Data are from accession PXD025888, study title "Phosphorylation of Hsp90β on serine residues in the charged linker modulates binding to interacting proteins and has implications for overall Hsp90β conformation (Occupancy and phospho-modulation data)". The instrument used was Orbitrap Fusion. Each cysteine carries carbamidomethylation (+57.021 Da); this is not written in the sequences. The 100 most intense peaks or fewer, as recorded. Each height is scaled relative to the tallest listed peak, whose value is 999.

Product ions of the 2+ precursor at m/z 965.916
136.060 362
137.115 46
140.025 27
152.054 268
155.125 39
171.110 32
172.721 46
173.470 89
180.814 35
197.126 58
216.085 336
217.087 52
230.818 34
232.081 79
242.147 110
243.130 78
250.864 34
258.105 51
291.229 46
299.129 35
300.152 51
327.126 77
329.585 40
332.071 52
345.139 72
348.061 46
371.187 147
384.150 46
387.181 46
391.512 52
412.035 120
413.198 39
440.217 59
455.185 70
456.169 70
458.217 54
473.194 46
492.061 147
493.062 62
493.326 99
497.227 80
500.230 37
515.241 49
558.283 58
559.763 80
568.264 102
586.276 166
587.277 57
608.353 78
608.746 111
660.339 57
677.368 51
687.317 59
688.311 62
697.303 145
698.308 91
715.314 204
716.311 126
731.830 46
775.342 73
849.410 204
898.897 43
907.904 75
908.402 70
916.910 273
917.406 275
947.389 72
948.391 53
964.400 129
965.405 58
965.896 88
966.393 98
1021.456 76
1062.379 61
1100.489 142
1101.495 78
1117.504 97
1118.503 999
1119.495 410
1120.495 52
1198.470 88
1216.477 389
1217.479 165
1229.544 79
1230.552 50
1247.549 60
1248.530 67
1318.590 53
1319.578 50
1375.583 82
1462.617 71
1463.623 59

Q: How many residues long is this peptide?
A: Number of residues: 19.

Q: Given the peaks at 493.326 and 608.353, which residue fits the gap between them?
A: The gap amounts to 115.027; the matching residue is aspartate (D) at residue mass 115.027.

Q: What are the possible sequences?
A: AGLESGAEPGDGDS(+79.97)DTTK(+8.01)K(+8.01)
P(correct): 0.99

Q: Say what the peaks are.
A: 155.13 [y1], 291.23 [y2], 493.33 [y4], 608.35 [y5], 775.34 [y6], 947.39 [y8], 1216.48 [y11], 608.75 [y11++], 242.15 [b3], 371.19 [b4], 458.22 [b5], 515.24 [b6], 586.28 [b7], 715.31 [b8], 137.12 [y1-H2O], 677.37 [y6-H3PO4], 849.41 [y8-H3PO4], 1021.46 [y10-H3PO4], 1118.50 [y11-H3PO4], 1198.47 [y11-H2O], 559.76 [y11-H3PO4++], 1247.55 [y12-H3PO4], 1318.59 [y13-H3PO4], 688.31 [y14-H3PO4++], 1462.62 [y15-H3PO4], 731.83 [y15-H3PO4++], 497.23 [b6-H2O], 568.26 [b7-H2O], 697.30 [b8-H2O], 558.28 [a7], 687.32 [a8], 916.91 [p-H3PO4++], 965.90 [p++], 171.11 [int. GL], 243.13 [int. LE], 258.11 [int. GAE], 300.15 [int. GLE], 327.13 [int. PGDG], 345.14 [int. ESGA], 387.18 [int. GLES], 587.28 [b7 isotope], 698.31 [b8-H2O isotope], 716.31 [b8 isotope], 917.41 [p-H3PO4++ isotope], 948.39 [y8 isotope], 966.39 [p++ isotope], 1119.50 [y11-H3PO4 isotope], 1120.50 [y11-H3PO4 2nd isotope], 1217.48 [y11 isotope], 1319.58 [y13-H3PO4 isotope], 1463.62 [y15-H3PO4 isotope]

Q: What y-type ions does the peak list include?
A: y1, y2, y4, y5, y6, y8 and y11.